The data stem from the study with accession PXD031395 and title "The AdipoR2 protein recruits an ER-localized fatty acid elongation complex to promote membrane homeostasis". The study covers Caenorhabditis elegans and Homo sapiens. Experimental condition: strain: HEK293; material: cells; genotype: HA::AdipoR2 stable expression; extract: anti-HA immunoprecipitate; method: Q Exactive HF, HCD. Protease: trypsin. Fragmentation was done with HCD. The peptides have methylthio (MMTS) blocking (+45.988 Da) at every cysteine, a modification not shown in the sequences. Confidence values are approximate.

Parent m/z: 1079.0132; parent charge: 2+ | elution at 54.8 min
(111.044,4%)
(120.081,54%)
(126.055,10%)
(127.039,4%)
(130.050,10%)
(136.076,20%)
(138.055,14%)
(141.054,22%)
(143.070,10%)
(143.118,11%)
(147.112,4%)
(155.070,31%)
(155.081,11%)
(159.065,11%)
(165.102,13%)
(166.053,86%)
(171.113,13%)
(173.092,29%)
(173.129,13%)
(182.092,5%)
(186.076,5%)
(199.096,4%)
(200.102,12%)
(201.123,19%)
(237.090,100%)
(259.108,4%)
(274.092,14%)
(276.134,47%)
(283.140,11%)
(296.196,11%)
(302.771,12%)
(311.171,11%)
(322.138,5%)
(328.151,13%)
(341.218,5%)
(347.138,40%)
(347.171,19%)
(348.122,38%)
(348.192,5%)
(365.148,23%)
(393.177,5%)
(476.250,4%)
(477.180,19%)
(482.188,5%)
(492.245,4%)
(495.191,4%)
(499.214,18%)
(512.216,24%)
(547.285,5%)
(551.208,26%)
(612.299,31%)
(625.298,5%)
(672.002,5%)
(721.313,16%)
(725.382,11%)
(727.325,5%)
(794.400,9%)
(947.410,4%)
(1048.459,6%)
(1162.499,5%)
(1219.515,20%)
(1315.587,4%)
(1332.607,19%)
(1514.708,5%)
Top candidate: AVTGYNDPETGNIISLFQAM(ox)
Reliability: 0.99
Chemical formula: C94H145N23O33S | Error: +1.0 ppm | Matched intensity: 70% | Protein: Desmoplakin (DSP, P15924) | Location: 2335-2354 | Protein's organism: Homo sapiens | Neutral mass: 2156.012 Da | Termini: one end was not made by the enzyme
Peak annotations: 166.053 is y1 | 237.090 is y2 | 365.148 is y3 | 512.216 is y4 | 625.298 is y5 | 171.113 is b2 | 492.245 is b5 | 721.313 is b7 | 947.410 is b9 | 1048.459 is b10 | 1219.515 is b12 | 1332.607 is b13 | 173.092 is y2-64 | 347.138 is y3-18 | 348.122 is y3-17 | 495.191 is y4-17 | 311.171 is b4-18 | 1315.587 is b13-17 | 1514.708 is b15-18 | 143.118 is a2 | 173.129 is internal VT-28 | 200.102 is internal QA | 201.123 is internal VT | 276.134 is internal FQ | 322.138 is internal TGY | 328.151 is internal PET | 341.218 is internal NII | 347.171 is internal FQA | 348.192 is internal SLF | 476.250 is internal SLFQ | 499.214 is internal PETGN | 612.299 is internal PETGNI | 120.081 is immonium F | 136.076 is immonium Y